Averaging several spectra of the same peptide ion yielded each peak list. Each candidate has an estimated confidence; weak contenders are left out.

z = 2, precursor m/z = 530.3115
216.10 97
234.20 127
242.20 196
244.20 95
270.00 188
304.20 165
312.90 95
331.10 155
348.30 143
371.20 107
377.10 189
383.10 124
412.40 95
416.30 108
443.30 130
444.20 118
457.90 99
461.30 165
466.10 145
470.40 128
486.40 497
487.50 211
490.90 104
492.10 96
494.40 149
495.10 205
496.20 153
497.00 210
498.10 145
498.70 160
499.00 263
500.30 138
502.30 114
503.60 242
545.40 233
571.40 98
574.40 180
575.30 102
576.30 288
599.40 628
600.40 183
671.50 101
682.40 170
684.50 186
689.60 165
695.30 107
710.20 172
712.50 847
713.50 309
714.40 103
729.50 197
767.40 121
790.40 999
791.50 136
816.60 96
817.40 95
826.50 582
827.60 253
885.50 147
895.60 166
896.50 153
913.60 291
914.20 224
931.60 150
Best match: SRLEILNSK
Estimated confidence: 99%
Also possible: nothing close
Elemental formula: C45H82N14O15 | Calculated monoisotopic mass: 1058.6084 Da | Matched intensity: 38% | Backbone bonds with an ion: 6 of 8 | Protein match: V-type proton ATPase subunit E (vma4, O13687) | Protein positions: 79-87 | Organism: Schizosaccharomyces pombe | Order taken from the database: S1-R2, L3-E4
Annotation:
216.10 97 a2 or y2-H2O
234.20 127 y2
242.20 196 ?
244.20 95 b2
270.00 188 ?
304.20 165 ?
312.90 95 ?
331.10 155 ?
348.30 143 y3
371.20 107 ?
377.10 189 ?
383.10 124 ?
412.40 95 ?
416.30 108 ?
443.30 130 y4-H2O
444.20 118 ?
457.90 99 ?
461.30 165 y4
466.10 145 ?
470.40 128 ?
486.40 497 b4
487.50 211 b4 isotope
490.90 104 ?
492.10 96 ?
494.40 149 ?
495.10 205 ?
496.20 153 ?
497.00 210 ?
498.10 145 ?
498.70 160 ?
499.00 263 ?
500.30 138 ?
502.30 114 ?
503.60 242 ?
545.40 233 ?
571.40 98 ?
574.40 180 y5
575.30 102 ?
576.30 288 ?
599.40 628 b5
600.40 183 b5 isotope
671.50 101 ?
682.40 170 ?
684.50 186 ?
689.60 165 ?
695.30 107 ?
710.20 172 ?
712.50 847 b6
713.50 309 b6 isotope
714.40 103 ?
729.50 197 ?
767.40 121 ?
790.40 999 ?
791.50 136 ?
816.60 96 y7
817.40 95 ?
826.50 582 b7
827.60 253 b7 isotope
885.50 147 ?
895.60 166 ?
896.50 153 ?
913.60 291 b8
914.20 224 ?
931.60 150 ?

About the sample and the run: The sample comes from Schizosaccharomyces pombe. Fragmentation mode: CID. MS2 resolution: low (0.5 m/z tolerance).